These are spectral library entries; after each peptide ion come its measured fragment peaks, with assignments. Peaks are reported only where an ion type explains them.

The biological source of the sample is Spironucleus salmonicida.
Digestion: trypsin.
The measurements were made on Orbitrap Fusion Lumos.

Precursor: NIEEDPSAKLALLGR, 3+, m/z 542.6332
x=513.324; h=1000; label=y_10 2+
x=200.138; h=625; label=a_2
x=642.425; h=365; label=y_6
x=529.343; h=308; label=y_5
x=699.879; h=290; label=y_13 2+
x=690.875; h=267; label=y_13-H2O 2+
x=1025.641; h=188; label=y_10
x=458.307; h=138; label=y_4
x=770.518; h=134; label=y_7
x=228.133; h=129; label=b_2
x=928.592; h=96; label=y_9
x=571.339; h=95; label=y_11 2+ iso1
x=626.352; h=87; label=y_12-H2O 2+
x=570.837; h=82; label=y_11 2+
x=841.554; h=70; label=y_8
x=504.318; h=67; label=y_10-H2O 2+
x=1140.668; h=39; label=y_11
x=635.358; h=39; label=y_12 2+
x=384.222; h=33; label=PSAK internal
x=345.222; h=33; label=y_3
x=175.118; h=24; label=y_1
x=232.139; h=24; label=y_2
x=464.799; h=22; label=y_9 2+
x=185.091; h=21; label=PS internal
x=456.290; h=21; label=y_9-NH3 2+
x=211.106; h=19; label=b_2-NH3
x=243.132; h=18; label=IE internal
ID confidence: 99%

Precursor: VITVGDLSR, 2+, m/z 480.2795
x=747.396; h=1000; label=y_7
x=185.164; h=417; label=a_2
x=547.281; h=355; label=y_5
x=646.349; h=210; label=y_6
x=375.233; h=205; label=y_3
x=213.159; h=155; label=b_2
x=173.128; h=105; label=TV-CO internal
x=296.196; h=81; label=b_3-H2O
x=860.479; h=57; label=y_8
x=490.261; h=45; label=y_4
x=314.206; h=28; label=b_3
x=175.118; h=26; label=y_1
x=471.273; h=20; label=prec-H2O 2+
x=395.264; h=17; label=b_4-H2O
x=215.138; h=16; label=IT internal
x=201.123; h=15; label=TV internal
ID confidence: 99%

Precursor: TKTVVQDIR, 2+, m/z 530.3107
x=830.472; h=1000; label=y_7
x=288.202; h=543; label=y_2
x=200.139; h=418; label=VQ-CO internal
x=729.421; h=326; label=y_6
x=630.354; h=289; label=y_5
x=230.149; h=92; label=b_2
x=228.133; h=83; label=VQ internal
x=812.456; h=82; label=y_7-H2O
x=175.119; h=57; label=y_1
x=343.160; h=53; label=VQD internal
x=183.112; h=53; label=TV-H2O internal
x=331.195; h=49; label=b_3
x=173.128; h=42; label=TV-CO internal
x=229.117; h=40; label=DI internal
x=201.123; h=37; label=TV internal
ID confidence: 99%

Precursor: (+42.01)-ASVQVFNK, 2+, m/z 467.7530
x=635.348; h=1000; label=y_5
x=408.223; h=841; label=y_3
x=618.321; h=795; label=y_5-NH3
x=159.112; h=718; label=SV-CO internal
x=261.155; h=600; label=y_2
x=507.290; h=569; label=y_4
x=254.149; h=466; label=y_4 2+
x=129.102; h=402; label=y_1-H2O
x=282.144; h=367; label=b_3-H2O
x=228.133; h=261; label=VQ internal
x=201.086; h=249; label=b_2
x=147.112; h=228; label=y_1
x=120.080; h=225; label=immonium F
x=821.449; h=220; label=y_7
x=187.107; h=203; label=SV internal
x=315.164; h=188; label=SVQ internal
x=300.154; h=183; label=b_3
x=734.419; h=161; label=y_6
x=183.076; h=159; label=b_2-H2O
x=244.127; h=139; label=y_2-NH3
x=262.118; h=87; label=FN internal
x=272.159; h=81; label=a_3
x=410.202; h=77; label=b_4-H2O
x=200.138; h=69; label=VQ-CO internal
x=130.086; h=68; label=y_1-NH3
x=489.244; h=65; label=QVFN internal
x=391.196; h=45; label=y_3-NH3
x=327.201; h=42; label=VQV internal
ID confidence: 99%

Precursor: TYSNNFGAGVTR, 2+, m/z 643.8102
x=1022.498; h=1000; label=y_10
x=237.122; h=744; label=a_2
x=560.313; h=658; label=y_6
x=707.381; h=335; label=y_7
x=821.423; h=258; label=y_8
x=432.255; h=187; label=y_4
x=1005.476; h=178; label=y_10-NH3
x=935.464; h=168; label=y_9
x=265.117; h=140; label=b_2
x=136.075; h=115; label=immonium Y
x=276.165; h=97; label=y_2
x=503.293; h=66; label=y_5
x=804.401; h=55; label=y_8-NH3
x=175.118; h=32; label=y_1
x=918.441; h=31; label=y_9-NH3
x=634.802; h=22; label=prec-H2O 2+
x=202.081; h=21; label=SN internal
x=352.150; h=19; label=b_3
x=184.070; h=14; label=SN-H2O internal
x=120.081; h=12; label=immonium F
ID confidence: 99%

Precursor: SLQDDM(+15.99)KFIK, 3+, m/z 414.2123
x=173.128; h=1000; label=a_2
x=511.750; h=340; label=y_8-H2O 2+
x=129.102; h=241; label=y_1-H2O
x=147.112; h=156; label=y_1
x=130.086; h=138; label=y_1-NH3
x=407.264; h=135; label=y_3
x=201.122; h=120; label=b_2
x=260.195; h=100; label=y_2
x=535.358; h=69; label=y_4
x=848.453; h=66; label=y_7-CH4SO
x=912.447; h=61; label=y_7
x=120.080; h=57; label=immonium F
x=399.212; h=43; label=y_6 2+
ID confidence: 99%